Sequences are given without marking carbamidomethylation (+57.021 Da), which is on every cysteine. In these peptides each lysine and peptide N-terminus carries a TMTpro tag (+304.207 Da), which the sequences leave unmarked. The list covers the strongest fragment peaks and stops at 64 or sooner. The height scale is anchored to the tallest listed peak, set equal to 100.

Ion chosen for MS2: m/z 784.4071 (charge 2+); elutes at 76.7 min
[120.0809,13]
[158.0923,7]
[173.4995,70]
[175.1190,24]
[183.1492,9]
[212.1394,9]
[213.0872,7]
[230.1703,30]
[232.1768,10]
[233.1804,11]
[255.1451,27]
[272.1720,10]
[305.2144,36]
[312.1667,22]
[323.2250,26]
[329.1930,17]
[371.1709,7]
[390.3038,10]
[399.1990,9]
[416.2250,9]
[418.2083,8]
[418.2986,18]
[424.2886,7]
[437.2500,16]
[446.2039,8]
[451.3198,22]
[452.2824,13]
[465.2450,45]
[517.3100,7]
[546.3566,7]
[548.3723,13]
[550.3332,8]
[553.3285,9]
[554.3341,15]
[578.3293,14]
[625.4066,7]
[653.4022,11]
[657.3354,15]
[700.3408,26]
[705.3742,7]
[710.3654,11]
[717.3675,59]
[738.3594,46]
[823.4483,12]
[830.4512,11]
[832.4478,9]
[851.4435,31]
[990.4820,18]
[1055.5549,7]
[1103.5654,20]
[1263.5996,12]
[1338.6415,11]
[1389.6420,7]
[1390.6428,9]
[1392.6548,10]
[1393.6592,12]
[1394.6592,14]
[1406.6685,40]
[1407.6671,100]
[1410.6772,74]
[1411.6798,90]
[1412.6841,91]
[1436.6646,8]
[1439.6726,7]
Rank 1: CLCLPGFSGPR (secure, 99%)
Modifications: only the fixed ones; Formula: C62[13C]7H111N17[15N]2O18S2; Monoisotopic mass: 1566.7971 Da; Explained intensity: 37%; Backbone bonds with an ion: 8 of 10
Matched peaks: 120.0809 F immonium, 158.0923 y1-NH3, 175.1190 y1, 255.1451 y2-NH3, 272.1720 y2, 305.2144 intact tag, 312.1667 y3-NH3, 329.1930 y3, 399.1990 y4-NH3, 416.2250 y4, 437.2500 a1, 446.2039 PGFSG internal, 465.2450 b1, 550.3332 a2, 578.3293 b2, 700.3408 y7-NH3, 710.3654 a3, 717.3675 y7, 738.3594 b3, 823.4483 a4, 830.4512 y8, 851.4435 b4, 990.4820 y9, 1103.5654 y10

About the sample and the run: The sample material stems from Rattus norvegicus. Recorded for this sample: material: whole brain. Enzymatic digestion was performed using trypsin. These are HCD spectra acquired on Orbitrap Fusion.